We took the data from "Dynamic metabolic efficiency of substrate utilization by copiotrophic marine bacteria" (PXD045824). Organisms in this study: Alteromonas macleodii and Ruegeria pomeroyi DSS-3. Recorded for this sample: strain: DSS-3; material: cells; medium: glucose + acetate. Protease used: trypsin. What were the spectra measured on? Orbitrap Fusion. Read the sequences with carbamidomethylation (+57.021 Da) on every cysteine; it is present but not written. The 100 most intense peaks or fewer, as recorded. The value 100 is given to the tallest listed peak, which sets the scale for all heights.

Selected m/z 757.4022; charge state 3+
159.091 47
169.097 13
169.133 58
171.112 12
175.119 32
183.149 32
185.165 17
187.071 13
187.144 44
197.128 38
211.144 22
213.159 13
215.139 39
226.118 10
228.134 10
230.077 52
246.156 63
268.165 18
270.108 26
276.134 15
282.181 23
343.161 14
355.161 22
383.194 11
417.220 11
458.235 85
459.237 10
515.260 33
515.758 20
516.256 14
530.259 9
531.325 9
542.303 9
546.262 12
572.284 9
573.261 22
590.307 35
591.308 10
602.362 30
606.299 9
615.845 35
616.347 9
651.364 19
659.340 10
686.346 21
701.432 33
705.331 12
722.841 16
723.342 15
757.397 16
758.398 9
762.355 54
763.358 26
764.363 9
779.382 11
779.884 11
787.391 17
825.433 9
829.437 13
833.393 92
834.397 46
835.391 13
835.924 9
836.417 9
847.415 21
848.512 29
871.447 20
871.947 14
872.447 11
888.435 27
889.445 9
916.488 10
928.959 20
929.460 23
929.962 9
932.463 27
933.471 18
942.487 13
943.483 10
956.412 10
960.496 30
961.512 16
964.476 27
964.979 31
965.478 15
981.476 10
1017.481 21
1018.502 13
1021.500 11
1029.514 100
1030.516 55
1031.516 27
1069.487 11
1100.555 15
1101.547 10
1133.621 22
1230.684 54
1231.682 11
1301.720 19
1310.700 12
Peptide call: AGFLACGIGLPIAPVAGDMNGLR - probable
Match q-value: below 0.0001; From protein: Serine hydroxymethyltransferase (glyA-3, Q5LMN4); Protein positions: 355-377; Measured neutral mass: 2269.185 Da
What each peak is: 175.119 -> y1 | 590.307 -> y5 | 705.331 -> y6 | 762.355 -> y7 | 833.393 -> y8 | 932.463 -> y9 | 1029.514 -> y10 | 515.260 -> y10²⁺ | 1100.555 -> y11 | 276.134 -> b3 | 847.415 -> b9 | 960.496 -> b10 | 942.487 -> b10-H2O | 757.397 -> prec³⁺ | 268.165 -> int. GLP | 282.181 -> int. PIA | 343.161 -> int. VAGD | 515.758 -> y10²⁺ isotope | 516.256 -> y10²⁺ 2nd isotope | 591.308 -> y5 isotope | 763.358 -> y7 isotope | 764.363 -> y7 2nd isotope | 834.397 -> y8 isotope | 933.471 -> y9 isotope | 943.483 -> b10-H2O isotope | 1030.516 -> y10 isotope | 1031.516 -> y10 2nd isotope
Likely also present: GLGEMNPEQLWETTLDPDAR [z=3] - 171.112 -> b2 | 228.134 -> b3 | 246.156 -> y2 | 458.235 -> y4 | 573.261 -> y5 | 686.346 -> y6 | 787.391 -> y7 | 956.412 -> b9 | 1017.481 -> y9